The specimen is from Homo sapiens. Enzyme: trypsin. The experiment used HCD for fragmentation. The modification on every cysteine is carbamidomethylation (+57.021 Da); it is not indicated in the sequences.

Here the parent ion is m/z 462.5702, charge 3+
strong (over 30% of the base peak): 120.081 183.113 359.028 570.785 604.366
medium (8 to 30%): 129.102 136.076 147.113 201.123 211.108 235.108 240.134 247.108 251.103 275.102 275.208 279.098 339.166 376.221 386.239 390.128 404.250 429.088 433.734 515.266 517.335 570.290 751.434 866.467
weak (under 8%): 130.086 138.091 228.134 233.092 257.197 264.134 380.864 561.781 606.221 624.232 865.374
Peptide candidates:
1. EVQYDFSLEKK - confident, 99%
PTMs: none; Calculated monoisotopic mass: 1384.6874 Da; Precursor mass error: +1.0 ppm; Share of listed intensity explained: 68%; Backbone bonds with an ion: 8 of 10; From protein: Ubiquitin-associated protein 1 (UBAP1, Q9NZ09); Measured neutral mass: 1384.689 Da; Order not shown by the fragments: E1-Q3
Peak assignments:
570.79,y9-NH3 2+
604.37,y5
120.08,imm. F
136.08,imm. Y
570.29,y9-H2O 2+
751.43,y6
201.12,a2
275.21,y2
515.27,y8 2+
866.47,y7
129.10,y1-H2O
211.11,b2-H2O
339.17,b3-H2O
376.22,y6 2+
433.73,y7 2+
235.11,int FS
517.34,y4
279.10,int YD
147.11,y1
404.25,y3
251.10,int YD-CO
386.24,y3-H2O
228.13,int VQ
130.09,y1-NH3
257.20,y2-H2O